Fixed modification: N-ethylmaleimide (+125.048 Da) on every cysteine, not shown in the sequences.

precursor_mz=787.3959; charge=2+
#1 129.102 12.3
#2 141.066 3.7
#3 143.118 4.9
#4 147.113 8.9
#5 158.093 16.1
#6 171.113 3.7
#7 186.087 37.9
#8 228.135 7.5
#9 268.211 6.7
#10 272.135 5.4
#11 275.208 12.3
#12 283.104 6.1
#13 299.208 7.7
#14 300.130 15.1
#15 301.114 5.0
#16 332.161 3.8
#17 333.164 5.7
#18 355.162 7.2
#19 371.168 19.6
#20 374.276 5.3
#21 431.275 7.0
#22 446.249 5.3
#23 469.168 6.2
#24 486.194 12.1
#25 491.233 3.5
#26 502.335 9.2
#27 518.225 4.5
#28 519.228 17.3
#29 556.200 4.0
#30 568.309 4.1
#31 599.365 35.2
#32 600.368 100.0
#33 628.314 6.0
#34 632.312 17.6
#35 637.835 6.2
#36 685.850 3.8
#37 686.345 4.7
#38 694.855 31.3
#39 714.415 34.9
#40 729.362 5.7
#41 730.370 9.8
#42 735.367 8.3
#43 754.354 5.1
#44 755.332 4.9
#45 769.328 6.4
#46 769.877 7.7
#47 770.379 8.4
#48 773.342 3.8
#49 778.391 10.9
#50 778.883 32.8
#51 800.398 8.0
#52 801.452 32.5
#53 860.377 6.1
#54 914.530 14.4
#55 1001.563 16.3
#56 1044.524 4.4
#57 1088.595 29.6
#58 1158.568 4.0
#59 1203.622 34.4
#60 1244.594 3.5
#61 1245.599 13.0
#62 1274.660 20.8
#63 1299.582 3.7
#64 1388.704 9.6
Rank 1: NANADSSLSPDQVKK
Conf.: 0.99
Elemental formula: C64H108N20O26
Theoretical neutral mass: 1572.7744 Da
Precursor mass error: +1.8 ppm
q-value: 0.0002
Protein match: Syndapin, isoform C (Synd, A0A0B4KH28)
Residues the ladder does not order: P10-D11
Interpreted peaks:
m/z 129.102: y1-H2O
m/z 147.113: y1
m/z 158.093: a2
m/z 186.087: b2
m/z 228.135: QV internal
m/z 272.135: a3
m/z 275.208: y2
m/z 283.104: b3-NH3
m/z 300.130: b3
m/z 301.114: NAD internal
m/z 371.168: b4
m/z 374.276: y3
m/z 469.168: b5-NH3
m/z 486.194: b5
m/z 502.335: y4
m/z 556.200: b6-NH3
m/z 568.309: PDQVK internal
m/z 637.835: y12^2+
m/z 685.850: y13-H2O^2+
m/z 686.345: y13-NH3^2+
m/z 694.855: y13^2+
m/z 714.415: y6
m/z 730.370: y14^2+
m/z 755.332: b8-H2O
m/z 773.342: b8
m/z 778.391: parent-H2O^2+
m/z 778.883: parent-NH3^2+
m/z 801.452: y7
m/z 860.377: b9
m/z 914.530: y8
m/z 1001.563: y9
m/z 1088.595: y10
m/z 1203.622: y11
m/z 1274.660: y12
m/z 1299.582: b13
m/z 1388.704: y13

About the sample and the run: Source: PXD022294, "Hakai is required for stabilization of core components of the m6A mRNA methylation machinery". Source species: Drosophila melanogaster. Experimental condition: strain: S2R+; material: cells; silac mix: Hakai knockdown (heavy) vs lacZ control knockdown (light), forward. The enzyme used for digestion was trypsin. Instrument and fragmentation method: Q Exactive Plus, HCD.